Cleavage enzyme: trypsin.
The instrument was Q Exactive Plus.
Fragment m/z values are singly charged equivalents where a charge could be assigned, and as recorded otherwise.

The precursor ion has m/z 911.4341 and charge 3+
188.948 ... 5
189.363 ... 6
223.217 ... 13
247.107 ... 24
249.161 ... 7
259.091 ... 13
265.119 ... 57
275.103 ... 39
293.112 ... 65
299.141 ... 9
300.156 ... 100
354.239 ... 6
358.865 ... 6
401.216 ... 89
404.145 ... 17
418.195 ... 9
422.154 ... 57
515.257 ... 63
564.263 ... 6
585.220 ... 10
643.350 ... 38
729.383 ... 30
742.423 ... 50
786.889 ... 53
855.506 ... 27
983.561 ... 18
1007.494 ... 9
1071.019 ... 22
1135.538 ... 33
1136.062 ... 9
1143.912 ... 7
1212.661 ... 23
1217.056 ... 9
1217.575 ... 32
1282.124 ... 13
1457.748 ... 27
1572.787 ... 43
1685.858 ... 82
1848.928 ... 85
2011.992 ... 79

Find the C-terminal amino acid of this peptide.
Arginine [R].

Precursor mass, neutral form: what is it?
2731.280 Da, found by subtracting 1.00728 from the m/z and multiplying the difference by 3.

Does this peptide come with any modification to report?
Negative.

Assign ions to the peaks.
mz,ion
401.216,y3 +PER
515.257,y4 +N
643.350,y5 +K
742.423,y6 +V
855.506,y7 +L
983.561,y8 +Q
1212.661,y10 +TQ
1457.748,y12 +NM
729.383,y12++
1572.787,y13 +D
786.889,y13++
1685.858,y14 +I
1848.928,y15 +Y
2011.992,y16 +Y
1071.019,y17++ +E
1135.538,y18++ +E
1217.056,y19++ +Y
300.156,b3 +GIE
259.091,internal-EE
265.119,internal-EY-CO
275.103,internal-EY-H2O
293.112,internal-EY
404.145,internal-EYE-H2O
422.154,internal-EYE
585.220,internal-YEEY

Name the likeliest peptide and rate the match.
GIEYEEYYIDNMTQQLVKNPER
Confidence: 99%